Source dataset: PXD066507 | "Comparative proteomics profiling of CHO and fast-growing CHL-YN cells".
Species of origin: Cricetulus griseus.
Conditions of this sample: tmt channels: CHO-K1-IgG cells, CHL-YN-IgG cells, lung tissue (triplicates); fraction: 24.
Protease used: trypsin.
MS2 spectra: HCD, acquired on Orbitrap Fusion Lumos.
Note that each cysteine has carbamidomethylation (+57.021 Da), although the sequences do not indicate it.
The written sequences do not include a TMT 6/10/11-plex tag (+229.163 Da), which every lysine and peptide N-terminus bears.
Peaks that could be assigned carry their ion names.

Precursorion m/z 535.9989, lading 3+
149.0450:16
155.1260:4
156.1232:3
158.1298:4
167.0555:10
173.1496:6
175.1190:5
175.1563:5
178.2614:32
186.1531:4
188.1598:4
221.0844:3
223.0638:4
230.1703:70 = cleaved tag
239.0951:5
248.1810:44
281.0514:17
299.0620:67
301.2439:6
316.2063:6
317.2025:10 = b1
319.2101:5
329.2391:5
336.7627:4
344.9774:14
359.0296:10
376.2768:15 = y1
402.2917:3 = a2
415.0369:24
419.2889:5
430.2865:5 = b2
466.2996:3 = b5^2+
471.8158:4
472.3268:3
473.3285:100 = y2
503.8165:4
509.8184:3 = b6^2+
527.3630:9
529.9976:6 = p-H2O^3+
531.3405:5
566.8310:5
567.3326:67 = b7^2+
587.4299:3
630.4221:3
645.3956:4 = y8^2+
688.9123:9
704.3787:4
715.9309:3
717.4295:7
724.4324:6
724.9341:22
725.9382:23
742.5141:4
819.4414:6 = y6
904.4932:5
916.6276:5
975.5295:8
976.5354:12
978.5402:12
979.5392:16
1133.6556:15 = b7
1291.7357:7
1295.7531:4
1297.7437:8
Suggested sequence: SLKGSSDPK [99%]
Monoisotopic mass: 1604.9706 Da
Bond coverage: 7 of 8
Order not fixed by the main ion series: G4-S5